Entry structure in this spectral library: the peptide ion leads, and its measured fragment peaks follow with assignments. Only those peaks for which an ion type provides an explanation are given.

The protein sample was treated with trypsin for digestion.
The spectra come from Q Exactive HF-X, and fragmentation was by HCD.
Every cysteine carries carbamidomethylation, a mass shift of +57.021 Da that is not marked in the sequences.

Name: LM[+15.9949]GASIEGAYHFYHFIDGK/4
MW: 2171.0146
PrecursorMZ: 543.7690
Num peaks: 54
101.073 239 internal GA-CO
102.057 458 imm E
110.073 568 imm H
120.083 692 imm F
129.068 159 internal GA
129.104 420 y1-H2O+
130.088 145 y1-NH3+
136.078 439 imm Y
147.115 257 y1+
173.131 534 internal SI-CO
186.126 160 y2-H2O+
187.112 73 y2-NH3+
197.131 294 b2-CH4SO+
198.090 64 internal GAS-H2O
201.126 155 internal SI
204.137 999 y2+
205.067 224 internal M[+15.9949]G
216.101 209 internal GAS
258.114 65 internal EGA
261.131 307 b2+
276.105 177 internal M[+15.9949]GA
285.139 93 internal HF
318.152 138 b3+
319.165 544 y3+
361.194 57 a4+
389.191 110 b4+
412.225 150 b5-CH4SO+
429.194 86 internal GAYH
432.252 259 y4+
448.202 137 internal YHF
458.213 201 b5-H2O+
476.223 227 b5+
485.574 90 y12+++
513.250 68 internal HFID
513.759 61 y8++
525.309 153 b6-CH4SO+
561.312 91 y5-H2O+
571.298 66 b6-H2O+
579.321 309 y5+
582.293 294 y9++
589.313 120 b6+
663.825 171 y10++
699.345 78 y11++
716.386 156 y6+
719.346 63 y12-NH3++
727.856 646 y12++
783.374 318 y13-H2O++
783.875 341 y13-H2O++ isotope
792.378 569 y13++
848.916 103 y14++
879.446 193 y7+
892.437 179 y15++
1026.518 276 y8+
1163.577 95 y9+
Certainty: confident

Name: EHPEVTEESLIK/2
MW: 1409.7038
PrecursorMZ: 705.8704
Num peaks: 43
102.056 14 a1+
110.073 74 imm H
129.104 68 y1-H2O+
130.088 50 y1-NH3+
147.115 114 y1+
199.110 23 internal PE-CO
227.106 69 internal PE
239.117 110 a2+
249.101 666 b2-H2O+
260.200 65 y2+
267.112 999 b2+
326.175 44 internal PEV
346.156 13 b3-H2O+
360.144 14 internal TEE
364.168 16 b3+
373.286 14 y3+
427.224 18 internal PEVT
460.319 54 y4+
475.196 24 b4-H2O+
476.209 18 b8++
493.213 21 b4+
510.724 19 b9-H2O++
563.809 17 y10-H2O++
572.815 174 y10++
574.268 25 b5-H2O+
589.365 30 y5+
592.279 20 b5+
632.344 18 y11-H2O++
632.843 21 y11-H2O++ isotope
641.345 49 y11++
685.308 30 internal PEVTEE
696.864 179 precursor-H2O++
718.406 32 y6+
819.456 89 y7+
918.526 72 y8+
1020.444 32 b9-H2O+
1038.449 21 b9+
1047.568 53 y9+
1126.609 20 y10-H2O+
1133.518 32 b10-H2O+
1144.624 821 y10+
1151.534 15 b10+
1264.630 12 b11+
Certainty: confident

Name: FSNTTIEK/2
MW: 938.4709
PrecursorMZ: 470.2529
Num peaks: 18
102.057 27 imm E
120.083 999 imm F
129.104 279 y1-H2O+
130.088 73 y1-NH3+
147.115 102 y1+
207.116 259 a2+
235.111 98 b2+
258.149 50 y2-H2O+
276.159 66 y2+
389.245 50 y3+
490.291 47 y4+
591.345 66 y5+
687.378 19 y6-H2O+
688.362 32 y6-NH3+
705.387 203 y6+
774.410 55 y7-H2O+
775.397 49 y7-NH3+
792.420 303 y7+
Certainty: fairly confident

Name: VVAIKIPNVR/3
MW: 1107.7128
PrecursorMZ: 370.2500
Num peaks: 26
158.094 27 y1-NH3+
171.152 699 a2+
175.121 262 y1+
199.147 167 b2+
242.190 114 a3+
243.148 25 y4++
270.184 53 b3+
274.191 25 y2+
284.201 18 internal VAI
313.229 54 internal AIK
339.242 20 internal KIP
352.253 18 b7-H2O++
355.226 23 y6-NH3++
355.275 26 a4+
363.739 233 y6++
383.273 29 b4+
388.235 23 y3+
420.282 60 y7++
426.313 145 internal AIKI
455.802 170 y8++
468.263 52 y4-NH3+
485.289 999 y4+
505.336 107 y9++
598.375 445 y5+
726.472 435 y6+
839.562 36 y7+
Certainty: confident

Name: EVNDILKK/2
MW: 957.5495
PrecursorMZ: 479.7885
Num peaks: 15
102.057 169 a1+
129.104 547 y1-H2O+
130.088 523 y1-NH3+
147.115 999 y1+
201.126 760 a2+
211.111 27 b2-H2O+
229.121 109 b2+
275.211 40 y2+
343.165 36 b3+
388.296 30 y3+
415.267 28 y7++
440.184 45 b4-H2O+
470.782 134 precursor-H2O++
616.407 33 y5+
730.457 79 y6+
Certainty: confident